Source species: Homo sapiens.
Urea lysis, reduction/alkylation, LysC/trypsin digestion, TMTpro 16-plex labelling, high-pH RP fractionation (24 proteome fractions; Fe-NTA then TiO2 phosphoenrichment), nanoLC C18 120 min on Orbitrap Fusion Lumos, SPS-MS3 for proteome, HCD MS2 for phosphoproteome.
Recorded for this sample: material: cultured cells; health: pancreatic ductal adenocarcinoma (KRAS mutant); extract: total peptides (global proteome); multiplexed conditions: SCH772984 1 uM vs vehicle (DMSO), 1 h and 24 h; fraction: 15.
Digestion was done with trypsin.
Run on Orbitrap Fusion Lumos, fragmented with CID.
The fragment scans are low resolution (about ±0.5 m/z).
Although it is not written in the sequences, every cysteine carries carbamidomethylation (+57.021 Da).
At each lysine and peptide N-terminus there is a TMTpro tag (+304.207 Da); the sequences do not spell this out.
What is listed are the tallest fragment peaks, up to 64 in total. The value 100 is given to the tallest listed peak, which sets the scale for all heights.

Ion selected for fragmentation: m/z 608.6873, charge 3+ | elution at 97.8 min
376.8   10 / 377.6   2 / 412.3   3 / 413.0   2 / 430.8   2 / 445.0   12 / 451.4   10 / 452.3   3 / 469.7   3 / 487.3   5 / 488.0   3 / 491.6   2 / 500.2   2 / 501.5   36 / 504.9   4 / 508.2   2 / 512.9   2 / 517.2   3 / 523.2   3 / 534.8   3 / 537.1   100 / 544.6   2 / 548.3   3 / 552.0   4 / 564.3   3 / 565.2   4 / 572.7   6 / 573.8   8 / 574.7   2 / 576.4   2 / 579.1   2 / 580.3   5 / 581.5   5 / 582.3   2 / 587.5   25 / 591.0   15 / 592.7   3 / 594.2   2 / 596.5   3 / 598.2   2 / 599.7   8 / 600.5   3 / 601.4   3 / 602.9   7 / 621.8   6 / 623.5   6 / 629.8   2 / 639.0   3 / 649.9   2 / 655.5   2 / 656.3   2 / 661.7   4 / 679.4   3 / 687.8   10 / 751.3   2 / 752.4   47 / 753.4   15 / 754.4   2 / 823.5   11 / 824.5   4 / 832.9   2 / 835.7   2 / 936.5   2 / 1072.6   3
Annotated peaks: {"376.8": "y4^2", "412.3": "y5^2", "445.0": "b4^2", "451.4": "y1", "452.3": "y1+i", "501.5": "b5^2", "537.1": "b6^2", "580.3": "y2-H2O", "655.5": "y3", "687.8": "b9^2", "751.3": "b3", "752.4": "y4", "753.4": "y4+i", "823.5": "y5", "824.5": "y5+i", "936.5": "y6", "1072.6": "b6"}
Call: WLM[Oxidation]HLAPGFK
Chance of being right: 98%
Modifications: oxidation on M3; Formula: C75[13C]14H136N16[15N]4O18S; Calculated monoisotopic mass: 1823.0413 Da; Precursor mass error: -0.7 ppm; Share of listed intensity explained: 60%; Cleavages seen: 6 of 9; From protein: UPF0696 protein C11orf68 (C11orf68, Q9H3H3); Protein positions: 170-179; Species: Homo sapiens; Precursor neutral mass: 1823.040 Da; Stretches of unproven order: W1-M3, G8-F9